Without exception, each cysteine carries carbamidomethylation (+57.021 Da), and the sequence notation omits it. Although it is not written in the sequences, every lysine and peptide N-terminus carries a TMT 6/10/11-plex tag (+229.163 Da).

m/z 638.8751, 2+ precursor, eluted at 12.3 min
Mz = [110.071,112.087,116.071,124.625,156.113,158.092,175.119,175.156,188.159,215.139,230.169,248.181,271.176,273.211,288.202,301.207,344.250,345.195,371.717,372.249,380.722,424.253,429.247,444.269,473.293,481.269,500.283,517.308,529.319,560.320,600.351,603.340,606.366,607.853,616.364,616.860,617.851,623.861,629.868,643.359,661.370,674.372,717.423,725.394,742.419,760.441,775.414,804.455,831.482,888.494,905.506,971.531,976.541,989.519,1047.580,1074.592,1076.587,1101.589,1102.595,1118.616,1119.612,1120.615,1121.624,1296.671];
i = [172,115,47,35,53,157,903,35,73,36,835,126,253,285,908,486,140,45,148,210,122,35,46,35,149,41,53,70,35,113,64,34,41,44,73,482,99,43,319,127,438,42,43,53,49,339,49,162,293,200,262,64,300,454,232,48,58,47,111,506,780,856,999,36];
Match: AATSTVAGTIR [firm]
Modified residues: only the fixed ones
Molecular formula: C51[13C]4H98N15[15N]O18
Theoretical neutral mass: 1275.7350 Da
Matched intensity: 54%
Bond coverage: 10 of 10
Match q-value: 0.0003
Precursor neutral mass: 1275.736 Da
Peaks accounted for: 175.119 is y1, 288.202 is y2, 517.308 is y5, 717.423 is y7, 804.455 is y8, 905.506 is y9, 976.541 is y10, 301.207 is b1, 372.249 is b2, 473.293 is b3, 560.320 is b4, 661.370 is b5, 760.441 is b6, 831.482 is b7, 888.494 is b8, 158.092 is y1-NH3, 271.176 is y2-NH3, 429.247 is y4-NH3, 500.283 is y5-NH3, 643.359 is b5-H2O, 971.531 is b9-H2O, 273.211 is a1, 344.250 is a2, 629.868 is parent-H2O++, 215.139 is internal TI, 112.087 is Imm-R-NH3, 230.169 is tag ion

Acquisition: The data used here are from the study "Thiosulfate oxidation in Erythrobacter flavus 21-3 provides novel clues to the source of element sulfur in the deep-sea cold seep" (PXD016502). Taxonomy: Qipengyuania flava. The sample: strain: 21-3; genome: CP032228; material: cells; genotype: wild type; medium: 2216E marine broth in artificial seawater. Digestion: trypsin. Recorded with HCD fragmentation (instrument: Q Exactive Plus).